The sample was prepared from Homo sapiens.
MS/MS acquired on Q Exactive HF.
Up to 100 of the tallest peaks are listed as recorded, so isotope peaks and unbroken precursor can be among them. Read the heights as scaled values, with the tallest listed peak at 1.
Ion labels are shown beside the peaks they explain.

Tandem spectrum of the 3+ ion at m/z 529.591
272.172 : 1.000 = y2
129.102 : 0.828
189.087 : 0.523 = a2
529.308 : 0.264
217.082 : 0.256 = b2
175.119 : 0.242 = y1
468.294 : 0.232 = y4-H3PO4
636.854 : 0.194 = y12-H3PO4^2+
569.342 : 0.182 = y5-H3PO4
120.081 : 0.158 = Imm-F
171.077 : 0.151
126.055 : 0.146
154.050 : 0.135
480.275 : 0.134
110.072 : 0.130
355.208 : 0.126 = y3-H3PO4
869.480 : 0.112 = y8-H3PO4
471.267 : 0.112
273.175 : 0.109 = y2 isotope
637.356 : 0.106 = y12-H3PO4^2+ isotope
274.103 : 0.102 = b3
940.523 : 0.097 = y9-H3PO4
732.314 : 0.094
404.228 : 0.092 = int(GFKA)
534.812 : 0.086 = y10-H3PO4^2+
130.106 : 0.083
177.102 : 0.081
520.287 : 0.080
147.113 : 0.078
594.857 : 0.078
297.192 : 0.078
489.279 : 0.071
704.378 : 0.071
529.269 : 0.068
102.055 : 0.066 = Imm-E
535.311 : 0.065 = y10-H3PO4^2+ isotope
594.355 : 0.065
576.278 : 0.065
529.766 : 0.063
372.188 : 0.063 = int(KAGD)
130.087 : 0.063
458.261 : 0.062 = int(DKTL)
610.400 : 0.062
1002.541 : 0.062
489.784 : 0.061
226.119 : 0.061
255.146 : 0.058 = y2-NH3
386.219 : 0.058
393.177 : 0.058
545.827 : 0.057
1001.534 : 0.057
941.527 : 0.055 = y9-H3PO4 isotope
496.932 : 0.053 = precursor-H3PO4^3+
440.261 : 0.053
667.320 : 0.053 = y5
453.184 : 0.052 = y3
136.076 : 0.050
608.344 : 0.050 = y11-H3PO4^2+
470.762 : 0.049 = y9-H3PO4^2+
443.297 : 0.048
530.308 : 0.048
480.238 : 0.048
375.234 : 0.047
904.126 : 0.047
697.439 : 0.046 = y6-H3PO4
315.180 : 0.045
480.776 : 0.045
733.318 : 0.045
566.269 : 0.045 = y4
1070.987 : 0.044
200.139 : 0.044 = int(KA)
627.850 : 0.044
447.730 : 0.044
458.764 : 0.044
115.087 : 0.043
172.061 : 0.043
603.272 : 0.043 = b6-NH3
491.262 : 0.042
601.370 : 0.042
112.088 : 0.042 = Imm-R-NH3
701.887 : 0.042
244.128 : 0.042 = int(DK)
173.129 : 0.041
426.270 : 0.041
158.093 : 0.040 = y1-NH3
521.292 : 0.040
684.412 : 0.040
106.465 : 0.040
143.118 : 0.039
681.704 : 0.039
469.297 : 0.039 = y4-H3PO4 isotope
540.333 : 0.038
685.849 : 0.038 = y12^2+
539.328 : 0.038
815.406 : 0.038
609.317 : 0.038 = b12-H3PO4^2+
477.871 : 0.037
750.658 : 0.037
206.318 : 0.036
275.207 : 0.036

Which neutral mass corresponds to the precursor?
That works out to 1585.751 Da: (m/z − 1.00728) × 3.

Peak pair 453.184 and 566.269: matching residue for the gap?
The peaks are 113.085 apart, matching leucine or isoleucine (L/I) with residue mass 113.084.

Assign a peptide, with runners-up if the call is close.
SEGFKAGDKTLT(ph)PR (0.99)

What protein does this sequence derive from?
Proliferation marker protein Ki-67 (MKI67, P46013), residues 380 to 393.

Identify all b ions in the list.
b2 and b3.

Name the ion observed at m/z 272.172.
The peak at m/z 272.172 is assigned to y2, which represents the last 2 residues (PR), charge 1+.